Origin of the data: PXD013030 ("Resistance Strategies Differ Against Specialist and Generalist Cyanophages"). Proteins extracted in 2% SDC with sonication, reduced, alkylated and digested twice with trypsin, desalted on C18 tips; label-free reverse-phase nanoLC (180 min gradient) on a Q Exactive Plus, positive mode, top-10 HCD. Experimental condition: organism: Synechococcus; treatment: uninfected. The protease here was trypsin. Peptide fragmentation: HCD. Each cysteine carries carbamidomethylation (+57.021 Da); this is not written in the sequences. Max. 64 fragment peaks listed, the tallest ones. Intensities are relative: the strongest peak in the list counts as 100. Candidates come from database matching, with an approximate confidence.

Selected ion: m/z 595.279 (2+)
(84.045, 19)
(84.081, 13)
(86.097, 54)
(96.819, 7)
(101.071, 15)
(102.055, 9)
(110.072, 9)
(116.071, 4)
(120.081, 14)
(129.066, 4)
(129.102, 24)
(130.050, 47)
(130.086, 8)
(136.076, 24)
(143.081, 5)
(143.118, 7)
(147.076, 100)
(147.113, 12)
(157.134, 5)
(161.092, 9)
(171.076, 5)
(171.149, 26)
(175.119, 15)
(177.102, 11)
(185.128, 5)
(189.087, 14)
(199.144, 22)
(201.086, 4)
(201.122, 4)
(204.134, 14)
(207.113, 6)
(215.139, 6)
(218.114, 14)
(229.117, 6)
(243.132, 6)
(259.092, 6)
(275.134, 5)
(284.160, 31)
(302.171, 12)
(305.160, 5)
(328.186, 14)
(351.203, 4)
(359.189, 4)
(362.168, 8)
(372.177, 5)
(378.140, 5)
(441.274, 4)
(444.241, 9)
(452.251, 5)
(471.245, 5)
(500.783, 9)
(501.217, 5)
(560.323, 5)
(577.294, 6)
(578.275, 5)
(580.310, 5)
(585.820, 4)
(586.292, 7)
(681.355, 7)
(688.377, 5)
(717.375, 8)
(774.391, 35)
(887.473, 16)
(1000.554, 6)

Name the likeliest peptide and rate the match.
1) VVELEEESGAQ | very likely

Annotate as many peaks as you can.
y(1)	147.08
immonium L/I	86.10
y(1)-NH3	130.05
a(2)	171.15
b(2)	199.14
immonium E-H2O	84.05
immonium Q	101.07
b(3)	328.19
y(2)	218.11
immonium E	102.06
y(4)	362.17
int ELE	372.18
y(3)	275.13
int VELE	471.25
int ELEE	501.22
b(4)	441.27
y(2)-NH3	201.09
y(1)-H2O	129.07
Another precursor seems to contribute: STLLGHQTFGK, charge 2, m/z 594.82; its peaks: y(1) 147.11, b(2) 189.09, y(2) 204.13, b(3) 302.17, y(3) 351.20, y(4) 452.25, y(5) 580.31, y(7) 774.39, y(8) 887.47, y(9) 1000.55